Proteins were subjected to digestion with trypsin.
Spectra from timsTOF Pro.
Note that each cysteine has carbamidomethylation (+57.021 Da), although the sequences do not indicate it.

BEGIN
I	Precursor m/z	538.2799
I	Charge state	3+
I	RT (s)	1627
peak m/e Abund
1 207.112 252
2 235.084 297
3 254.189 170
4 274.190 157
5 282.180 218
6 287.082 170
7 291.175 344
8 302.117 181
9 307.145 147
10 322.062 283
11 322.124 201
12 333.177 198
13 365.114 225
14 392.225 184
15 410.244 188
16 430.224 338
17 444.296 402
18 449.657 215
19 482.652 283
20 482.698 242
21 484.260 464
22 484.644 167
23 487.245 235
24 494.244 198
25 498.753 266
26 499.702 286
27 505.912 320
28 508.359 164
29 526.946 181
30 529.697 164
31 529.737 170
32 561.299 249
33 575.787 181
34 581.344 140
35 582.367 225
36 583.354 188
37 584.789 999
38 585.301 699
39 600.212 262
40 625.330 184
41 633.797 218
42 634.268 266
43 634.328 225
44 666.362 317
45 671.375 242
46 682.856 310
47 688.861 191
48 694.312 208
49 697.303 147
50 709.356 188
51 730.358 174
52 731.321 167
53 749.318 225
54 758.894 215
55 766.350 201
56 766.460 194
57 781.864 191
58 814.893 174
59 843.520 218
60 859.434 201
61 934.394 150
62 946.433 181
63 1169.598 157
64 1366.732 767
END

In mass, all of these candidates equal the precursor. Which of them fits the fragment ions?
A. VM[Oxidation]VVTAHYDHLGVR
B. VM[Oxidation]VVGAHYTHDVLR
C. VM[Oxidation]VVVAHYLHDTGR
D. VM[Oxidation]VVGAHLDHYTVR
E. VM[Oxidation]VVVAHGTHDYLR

Candidate A. The b and y ion matches total 10 for A, 3 for B, 3 for C, 4 for D and 3 for E.

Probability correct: 99%
Fragment ions: y2 = 274.190, y4 = 444.296, y5 = 581.344, y5 2+ = 291.175, y7 = 859.434, y7 2+ = 430.224, y8 2+ = 498.753, y10 2+ = 584.789, y11 2+ = 634.328, y12 = 1366.732, y10-H2O 2+ = 575.787, y11-H2O 2+ = 625.330, b3-CH4SO = 282.180